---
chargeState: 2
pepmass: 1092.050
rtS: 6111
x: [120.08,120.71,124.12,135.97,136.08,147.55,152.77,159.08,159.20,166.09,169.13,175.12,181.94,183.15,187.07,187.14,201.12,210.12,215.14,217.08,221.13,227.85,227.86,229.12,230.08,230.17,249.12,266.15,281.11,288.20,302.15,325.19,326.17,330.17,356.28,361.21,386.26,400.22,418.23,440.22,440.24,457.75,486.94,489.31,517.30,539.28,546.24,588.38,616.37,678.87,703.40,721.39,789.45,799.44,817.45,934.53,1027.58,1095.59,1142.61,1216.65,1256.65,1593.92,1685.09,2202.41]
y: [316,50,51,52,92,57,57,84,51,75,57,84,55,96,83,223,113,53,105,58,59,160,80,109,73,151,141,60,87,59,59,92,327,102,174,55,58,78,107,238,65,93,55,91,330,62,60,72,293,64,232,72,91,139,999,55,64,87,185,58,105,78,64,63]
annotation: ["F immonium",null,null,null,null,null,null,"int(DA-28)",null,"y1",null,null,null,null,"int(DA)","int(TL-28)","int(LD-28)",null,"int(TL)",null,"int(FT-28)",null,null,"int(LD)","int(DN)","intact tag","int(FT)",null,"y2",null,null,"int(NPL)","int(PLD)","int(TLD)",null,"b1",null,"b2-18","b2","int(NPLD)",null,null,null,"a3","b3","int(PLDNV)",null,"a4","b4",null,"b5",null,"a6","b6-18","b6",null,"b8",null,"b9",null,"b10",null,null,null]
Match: [TMT6plex]-MGVVSNPLDNVFTLDADF
Match confidence: very strong, 99%
Modifications: a TMT 6/10/11-plex tag on the N-terminus
Formula: C95[13C]4H152N21[15N]O31S
Calculated mass: 2182.0819 Da
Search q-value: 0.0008

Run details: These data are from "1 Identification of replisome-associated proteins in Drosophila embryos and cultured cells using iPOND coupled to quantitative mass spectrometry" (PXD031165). Sample: Drosophila melanogaster. iPOND (isolation of proteins on nascent DNA) coupled to TMT quantitative proteomics was used to identify replication fork-associated proteins in post-MZT Drosophila embryos and cultured S2 cells. EdU pulse-labelled samples were compared with thymidine chase controls across biological replicates multiplexed in one TMT experiment per system. Recorded for this sample: extract: iPOND streptavidin pull-down of EdU-labelled nascent chromatin; multiplexed conditions: EdU pulse and thymidine chase replicates. Digestion enzyme: trypsin. Fragmentation | HCD.